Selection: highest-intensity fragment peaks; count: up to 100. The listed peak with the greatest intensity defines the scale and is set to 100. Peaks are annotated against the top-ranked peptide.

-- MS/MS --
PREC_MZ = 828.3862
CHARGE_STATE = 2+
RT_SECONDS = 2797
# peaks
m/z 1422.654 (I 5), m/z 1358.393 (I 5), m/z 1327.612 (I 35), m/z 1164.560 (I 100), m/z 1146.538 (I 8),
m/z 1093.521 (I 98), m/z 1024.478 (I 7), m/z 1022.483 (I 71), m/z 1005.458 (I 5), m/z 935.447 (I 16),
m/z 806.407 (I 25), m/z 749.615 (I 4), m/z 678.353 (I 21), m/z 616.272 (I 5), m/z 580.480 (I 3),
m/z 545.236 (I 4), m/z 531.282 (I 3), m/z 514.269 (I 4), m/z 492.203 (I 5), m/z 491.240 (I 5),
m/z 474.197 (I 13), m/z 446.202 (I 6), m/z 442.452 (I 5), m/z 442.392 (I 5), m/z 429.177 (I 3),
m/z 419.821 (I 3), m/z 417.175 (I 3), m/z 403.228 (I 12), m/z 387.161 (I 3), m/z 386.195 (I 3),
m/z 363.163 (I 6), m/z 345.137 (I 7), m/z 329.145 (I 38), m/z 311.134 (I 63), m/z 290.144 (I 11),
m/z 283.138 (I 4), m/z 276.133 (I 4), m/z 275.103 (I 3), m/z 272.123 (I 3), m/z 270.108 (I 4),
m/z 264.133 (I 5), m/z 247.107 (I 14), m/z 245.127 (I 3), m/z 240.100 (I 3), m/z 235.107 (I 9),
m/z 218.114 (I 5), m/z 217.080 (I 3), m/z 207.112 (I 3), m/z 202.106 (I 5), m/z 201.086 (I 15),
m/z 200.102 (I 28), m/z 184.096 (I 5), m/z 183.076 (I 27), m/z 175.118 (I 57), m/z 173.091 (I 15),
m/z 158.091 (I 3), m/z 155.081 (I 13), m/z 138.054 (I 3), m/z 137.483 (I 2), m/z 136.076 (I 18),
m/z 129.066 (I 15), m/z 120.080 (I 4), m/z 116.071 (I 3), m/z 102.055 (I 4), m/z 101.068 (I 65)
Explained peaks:
175.118 y1 +R
290.144 y2 +D
403.228 y3 +I
531.282 y4 +Q
678.353 y5 +F
806.407 y6 +Q
935.447 y7 +E
1022.483 y8 +S
1093.521 y9 +A
1164.560 y10 +A
1327.612 y11 +Y
201.086 b2 +EA
329.145 b3 +Q
492.203 b4 +Y
158.091 y1-17
386.195 y3-17
1005.458 y8-17
1146.538 y10-18
183.076 b2-18
311.134 b3-18
474.197 b4-18
545.236 b5-18
616.272 b6-18
102.055 a1
173.091 a2
200.102 int AQ
207.112 int YA-28
217.080 int SE
235.107 int YA
276.133 int QF
345.137 int SEQ
363.163 int AQY
120.080 immonium F
136.076 immonium Y
Candidate: EAQYAASEQFQIDR
Confidence: almost certain, 99%
Modified residues: none | Molecular formula: C71H106N20O26 | Monoisotopic mass: 1654.7587 Da | Intensity explained: 78% | Backbone bonds with an ion: 12 of 13 | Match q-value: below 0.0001 | Precursor neutral mass: 1654.758 Da

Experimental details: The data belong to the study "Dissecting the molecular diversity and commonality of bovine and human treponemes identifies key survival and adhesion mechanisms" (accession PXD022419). Recorded for this sample: material: cell pellet. Peptides were produced with trypsin as the protease. Data were collected on Q Exactive.